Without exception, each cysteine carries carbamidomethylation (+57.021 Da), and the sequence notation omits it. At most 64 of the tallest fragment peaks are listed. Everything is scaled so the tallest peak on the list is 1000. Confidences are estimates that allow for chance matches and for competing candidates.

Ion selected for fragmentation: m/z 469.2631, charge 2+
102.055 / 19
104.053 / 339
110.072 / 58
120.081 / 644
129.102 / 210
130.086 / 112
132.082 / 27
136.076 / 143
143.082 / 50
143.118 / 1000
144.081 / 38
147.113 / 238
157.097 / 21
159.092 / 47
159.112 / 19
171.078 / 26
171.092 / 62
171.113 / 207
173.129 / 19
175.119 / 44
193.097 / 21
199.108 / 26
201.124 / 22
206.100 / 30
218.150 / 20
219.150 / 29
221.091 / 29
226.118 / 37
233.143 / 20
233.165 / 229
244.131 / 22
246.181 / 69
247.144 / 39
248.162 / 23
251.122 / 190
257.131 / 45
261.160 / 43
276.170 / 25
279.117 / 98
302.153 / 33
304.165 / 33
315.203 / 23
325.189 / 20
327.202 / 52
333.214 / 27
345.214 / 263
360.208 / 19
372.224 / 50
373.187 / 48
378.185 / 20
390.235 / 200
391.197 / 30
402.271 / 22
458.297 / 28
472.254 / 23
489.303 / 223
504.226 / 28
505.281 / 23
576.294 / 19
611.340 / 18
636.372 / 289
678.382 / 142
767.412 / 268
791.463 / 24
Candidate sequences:
  GIMFVGSVK (high, 99%)
Elemental formula: C43H72N10O11S
Calculated monoisotopic mass: 936.5103 Da
Matched intensity: 71%
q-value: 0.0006
Precursor neutral mass: 936.512 Da
Termini: one end was not made by the enzyme
Stretches of unproven order: G1-I2
Fragment matches: 143.118 (a2); 120.081 (F immonium); 104.053 (M immonium); 636.372 (y6); 767.412 (y7); 147.113 (y1); 489.303 (y5); 129.102 (y1-18); 171.113 (b2); 390.235 (y4); 251.122 (internal MF-28); 130.086 (y1-17); 279.117 (internal MF); 246.181 (y2); 372.224 (y4-18); 247.144 (internal FV); 226.118 (internal VGS-18); 302.153 (b3); 304.165 (internal FVG); 391.197 (internal FVGS); 219.150 (internal FV-28); 333.214 (y3); 315.203 (y3-18); 244.131 (internal VGS); 157.097 (internal VG); 378.185 (internal MFV)

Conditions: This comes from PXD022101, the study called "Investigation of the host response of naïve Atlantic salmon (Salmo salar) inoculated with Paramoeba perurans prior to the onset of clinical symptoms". Sampled organism(s): Salmo salar. Experimental condition: material: blood serum. Digestion protease: trypsin. The fragmentation method was HCD, and the measurements were made on Q Exactive.